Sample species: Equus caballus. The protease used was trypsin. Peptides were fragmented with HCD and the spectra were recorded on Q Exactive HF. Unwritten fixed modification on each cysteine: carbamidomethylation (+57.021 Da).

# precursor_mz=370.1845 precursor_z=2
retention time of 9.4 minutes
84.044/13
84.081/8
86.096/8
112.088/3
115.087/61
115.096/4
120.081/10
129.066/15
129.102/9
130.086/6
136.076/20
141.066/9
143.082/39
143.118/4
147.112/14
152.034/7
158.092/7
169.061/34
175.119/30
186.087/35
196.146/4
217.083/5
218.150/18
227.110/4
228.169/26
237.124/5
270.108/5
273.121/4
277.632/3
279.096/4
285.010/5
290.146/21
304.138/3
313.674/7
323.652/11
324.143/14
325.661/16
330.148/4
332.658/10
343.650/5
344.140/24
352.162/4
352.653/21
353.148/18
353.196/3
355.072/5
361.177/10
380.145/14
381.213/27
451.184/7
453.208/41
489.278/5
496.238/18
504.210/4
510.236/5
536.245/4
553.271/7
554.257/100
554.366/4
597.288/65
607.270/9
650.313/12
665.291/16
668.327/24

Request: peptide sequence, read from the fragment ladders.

The precursor m/z of 370.1845 at charge 2+ translates to a neutral mass of 738.354 Da.

y series read C-terminus first; origin at water plus a proton (19.018):
y1 147.112: +128.094 = K
y2 218.150: +71.038 = A
y3 381.213: +163.063 = Y
y4 496.238: +115.025 = D
y5 597.288: +101.050 = T
y6 668.327: +71.039 = A
Gap from the last y ion to MH+: 71.03 = A

For the matched peptide, AATDYAK, the calculated mass is 738.355 Da.

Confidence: 99%
Fragment assignments: 147.112 -> y1; 218.150 -> y2; 381.213 -> y3; 496.238 -> y4; 597.288 -> y5; 668.327 -> y6; 143.082 -> b2; 129.102 -> y1-H2O; 130.086 -> y1-NH3; 290.146 -> y5-H2O++; 650.313 -> y6-H2O; 325.661 -> y6-H2O++; 504.210 -> b5-H2O; 115.087 -> a2; 361.177 -> precursor-H2O++; 380.145 -> int. TDY; 451.184 -> int. ATDY; 84.081 -> imm K-NH3; 136.076 -> imm Y